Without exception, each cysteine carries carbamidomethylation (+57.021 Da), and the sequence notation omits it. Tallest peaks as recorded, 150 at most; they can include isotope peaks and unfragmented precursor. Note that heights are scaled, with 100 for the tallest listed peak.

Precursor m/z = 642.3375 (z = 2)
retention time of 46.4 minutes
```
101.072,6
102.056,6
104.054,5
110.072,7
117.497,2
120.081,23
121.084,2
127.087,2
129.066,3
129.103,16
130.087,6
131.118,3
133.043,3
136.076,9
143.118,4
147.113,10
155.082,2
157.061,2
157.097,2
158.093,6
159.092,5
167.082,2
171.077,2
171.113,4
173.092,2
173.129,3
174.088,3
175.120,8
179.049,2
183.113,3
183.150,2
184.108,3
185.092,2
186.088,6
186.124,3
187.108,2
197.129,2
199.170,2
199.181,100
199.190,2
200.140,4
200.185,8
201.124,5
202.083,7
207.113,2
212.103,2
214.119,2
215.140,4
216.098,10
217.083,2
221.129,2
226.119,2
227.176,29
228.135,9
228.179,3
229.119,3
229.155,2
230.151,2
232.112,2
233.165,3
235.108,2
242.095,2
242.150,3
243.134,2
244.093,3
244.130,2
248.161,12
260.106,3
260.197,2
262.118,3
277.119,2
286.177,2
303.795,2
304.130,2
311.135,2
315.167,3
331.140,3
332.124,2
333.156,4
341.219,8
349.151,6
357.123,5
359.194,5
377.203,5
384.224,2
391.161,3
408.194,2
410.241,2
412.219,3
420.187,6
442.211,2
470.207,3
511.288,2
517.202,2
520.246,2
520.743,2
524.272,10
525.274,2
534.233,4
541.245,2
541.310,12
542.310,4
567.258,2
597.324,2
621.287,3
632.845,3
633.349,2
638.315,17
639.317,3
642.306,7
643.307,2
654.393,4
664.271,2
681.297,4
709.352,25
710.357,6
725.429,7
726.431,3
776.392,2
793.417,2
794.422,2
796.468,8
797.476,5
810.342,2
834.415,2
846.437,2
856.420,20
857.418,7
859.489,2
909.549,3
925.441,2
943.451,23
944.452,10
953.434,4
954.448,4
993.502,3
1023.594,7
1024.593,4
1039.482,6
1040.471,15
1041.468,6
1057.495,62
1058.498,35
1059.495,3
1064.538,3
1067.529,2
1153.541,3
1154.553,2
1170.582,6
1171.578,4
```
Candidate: IINSFANFETK
Assignment confidence: 99%
Theoretical neutral mass: 1282.6558 Da
Mass error: +3.7 ppm
Explained intensity: 65%
Cleavages seen: 10 of 10
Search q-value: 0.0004
Neutral mass: 1282.660 Da
Order not shown by the fragments: none
Annotated peaks:
| m/z | ion |
|---|---|
| 102.056 | immonium E |
| 120.081 | immonium F |
| 121.084 | immonium F M+1 |
| 129.103 | y1-H2O |
| 130.087 | y1-NH3 |
| 147.113 | y1 |
| 158.093 | int(AN-CO) |
| 174.088 | int(NS-CO) |
| 186.088 | int(AN) |
| 199.181 | a2 |
| 200.140 | int(IN-CO) |
| 200.185 | a2 M+1 |
| 202.083 | int(NS) |
| 207.113 | int(SF-CO) |
| 227.176 | b2 |
| 228.135 | int(IN) |
| 228.179 | b2 M+1 |
| 230.151 | y2-H2O |
| 235.108 | int(SF) |
| 248.161 | y2 |
| 262.118 | int(NF) |
| 277.119 | int(FE) |
| 315.167 | int(INS) |
| 331.140 | int(NSF-H2O) |
| 333.156 | int(FAN) |
| 341.219 | b3 |
| 349.151 | int(NSF) |
| 359.194 | y3-H2O |
| 377.203 | y3 |
| 391.161 | int(NFE) |
| 410.241 | b4-H2O |
| 420.187 | int(NSFA) |
| 520.246 | y9-H2O++ |
| 524.272 | y4 |
| 525.274 | y4 M+1 |
| 621.287 | y5-NH3 |
| 638.315 | y5 |
| 639.317 | y5 M+1 |
| 709.352 | y6 |
| 710.357 | y6 M+1 |
| 856.420 | y7 |
| 857.418 | y7 M+1 |
| 925.441 | y8-H2O |
| 943.451 | y8 |
| 944.452 | y8 M+1 |
| 1039.482 | y9-H2O |
| 1040.471 | y9-NH3 |
| 1041.468 | y9-NH3 M+1 |
| 1057.495 | y9 |
| 1058.498 | y9 M+1 |
| 1059.495 | y9 M+2 |
| 1170.582 | y10 |
| 1171.578 | y10 M+1 |

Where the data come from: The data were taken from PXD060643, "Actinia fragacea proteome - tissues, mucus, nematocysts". The material is from Actinia fragacea. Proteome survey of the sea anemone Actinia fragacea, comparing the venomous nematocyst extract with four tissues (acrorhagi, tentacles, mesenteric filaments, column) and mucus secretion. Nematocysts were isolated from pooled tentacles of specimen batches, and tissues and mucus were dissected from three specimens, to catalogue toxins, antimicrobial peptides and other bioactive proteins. Sample details: extract: SDT buffer protein extract, trypsin digest. Proteolysis was carried out with trypsin. Instrument: Q Exactive HF, HCD.